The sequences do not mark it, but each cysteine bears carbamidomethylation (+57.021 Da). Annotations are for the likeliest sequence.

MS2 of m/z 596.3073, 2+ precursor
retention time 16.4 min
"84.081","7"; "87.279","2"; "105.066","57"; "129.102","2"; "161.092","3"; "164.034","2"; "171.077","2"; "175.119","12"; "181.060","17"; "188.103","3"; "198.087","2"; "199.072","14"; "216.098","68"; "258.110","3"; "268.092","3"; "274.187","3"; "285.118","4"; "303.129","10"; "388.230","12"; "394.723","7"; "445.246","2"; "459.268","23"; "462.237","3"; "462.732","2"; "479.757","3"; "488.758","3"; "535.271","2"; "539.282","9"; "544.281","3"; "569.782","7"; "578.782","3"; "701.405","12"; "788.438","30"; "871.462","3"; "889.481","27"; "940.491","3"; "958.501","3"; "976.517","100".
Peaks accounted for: y1 (175.12) | a2 (188.10) | b2-H2O (198.09) | b2-NH3 (199.07) | b2 (216.10) | y2 (274.19) | b3-H2O (285.12) | b3 (303.13) | y3 (388.23) | y6^2 (394.72) | y7^2 (445.25) | y4 (459.27) | y8-H2O^2 (479.76) | y8^2 (488.76) | y9-NH3^2 (544.28) | y5 (701.41) | y6 (788.44) | y7 (889.48) | y8-H2O (958.50) | y8 (976.52)
Potential peptides:
#1 SQSTSK[+114.0429]ANVR (prob. 99%)
Calculated monoisotopic mass: 1190.6004 Da
Mass error: -0.3 ppm
Intensity explained: 72%
Cleavages seen: 8 of 9
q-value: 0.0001
Protein: Folliculin-interacting protein 2 (Fnip2, Q80TD3)
Position in protein: 926-935
Organism: Mus musculus
Measured neutral mass: 1190.600 Da

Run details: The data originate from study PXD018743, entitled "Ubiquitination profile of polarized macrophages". Source organism: Mus musculus. Sample details: material: macrophages; treatment: vehicle (PBS); extract: K-ε-GG ubiquitin remnant peptide enrichment. The peptides come from proteins digested with trypsin. Acquisition: HCD on Q Exactive.